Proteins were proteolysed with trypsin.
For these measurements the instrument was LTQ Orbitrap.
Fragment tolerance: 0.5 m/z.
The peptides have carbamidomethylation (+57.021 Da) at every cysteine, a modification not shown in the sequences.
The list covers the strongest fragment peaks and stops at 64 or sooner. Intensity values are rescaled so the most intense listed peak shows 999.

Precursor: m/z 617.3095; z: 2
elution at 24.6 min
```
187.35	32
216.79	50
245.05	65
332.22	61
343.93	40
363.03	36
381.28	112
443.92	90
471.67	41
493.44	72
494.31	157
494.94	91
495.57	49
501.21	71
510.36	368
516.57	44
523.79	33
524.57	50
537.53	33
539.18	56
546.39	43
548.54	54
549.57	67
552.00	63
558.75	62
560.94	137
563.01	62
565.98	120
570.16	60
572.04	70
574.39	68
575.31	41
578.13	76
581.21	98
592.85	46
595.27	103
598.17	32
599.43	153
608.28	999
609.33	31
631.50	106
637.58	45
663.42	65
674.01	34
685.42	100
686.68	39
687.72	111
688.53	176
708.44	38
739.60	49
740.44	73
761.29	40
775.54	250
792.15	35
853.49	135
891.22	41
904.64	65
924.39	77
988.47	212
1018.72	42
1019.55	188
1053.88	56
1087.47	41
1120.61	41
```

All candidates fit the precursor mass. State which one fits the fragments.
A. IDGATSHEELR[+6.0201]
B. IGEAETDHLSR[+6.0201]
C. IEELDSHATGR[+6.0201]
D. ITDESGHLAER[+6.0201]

It's D: ITDESGHLAER[+6.0201].

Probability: 0.99
Matched peaks:
ion	m/z
y3	381.28
y4	494.31
y5	631.50
y6	688.53
y7	775.54
y8	904.64
y9	1019.55
y9 2+	510.36
y10	1120.61
y10 2+	560.94
b5	546.39
b7	740.44
b8	853.49
b9	924.39
y8-H2O 2+	443.92
a2	187.35
precursor-H2O 2+	608.28